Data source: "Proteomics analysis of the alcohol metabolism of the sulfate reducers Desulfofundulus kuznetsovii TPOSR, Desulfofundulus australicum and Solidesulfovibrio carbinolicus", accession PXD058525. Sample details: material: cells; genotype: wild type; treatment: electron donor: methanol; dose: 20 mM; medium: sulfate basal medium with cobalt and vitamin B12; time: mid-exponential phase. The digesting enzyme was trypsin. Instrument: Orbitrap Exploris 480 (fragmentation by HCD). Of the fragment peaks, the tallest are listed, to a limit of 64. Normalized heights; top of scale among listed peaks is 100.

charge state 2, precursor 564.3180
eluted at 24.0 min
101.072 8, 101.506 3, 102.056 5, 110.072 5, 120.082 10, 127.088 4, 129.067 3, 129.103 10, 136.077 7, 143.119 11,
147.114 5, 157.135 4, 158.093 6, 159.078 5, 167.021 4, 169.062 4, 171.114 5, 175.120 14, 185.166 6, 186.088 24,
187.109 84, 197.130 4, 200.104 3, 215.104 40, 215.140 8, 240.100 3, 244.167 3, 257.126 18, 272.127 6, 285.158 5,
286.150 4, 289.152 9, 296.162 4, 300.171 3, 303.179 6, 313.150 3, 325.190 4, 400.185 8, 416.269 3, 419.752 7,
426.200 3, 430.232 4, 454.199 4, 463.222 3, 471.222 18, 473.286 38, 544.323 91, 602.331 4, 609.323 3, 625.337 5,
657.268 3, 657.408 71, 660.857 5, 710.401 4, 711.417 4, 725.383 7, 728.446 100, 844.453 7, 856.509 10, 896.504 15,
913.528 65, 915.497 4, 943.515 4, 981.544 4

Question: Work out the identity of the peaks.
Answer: imm. Q (101.072) | int. AG (129.067) | int. GI-CO (143.119) | y1-NH3 (158.093) | int. GI (171.114) | y1 (175.120) | int. GQ (186.088) | a2 (187.109) | int. QA (200.104) | b2 (215.104) | int. GQA (257.126) | b3 (272.127) | int. VGQ (285.158) | y2-NH3 (286.150) | y2 (303.179) | b4 (400.185) | b5-NH3 (454.199) | b5 (471.222) | y4 (473.286) | y5 (544.323) | y6 (657.408) | y7-NH3 (711.417) | y7 (728.446) | y8 (856.509) | y9-NH3 (896.504) | y9 (913.528)

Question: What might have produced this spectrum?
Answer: DVGQAIAGIQR 99%

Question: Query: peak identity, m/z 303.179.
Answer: The peak at m/z 303.179 is y2: the last 2 residues (QR), charge 1+.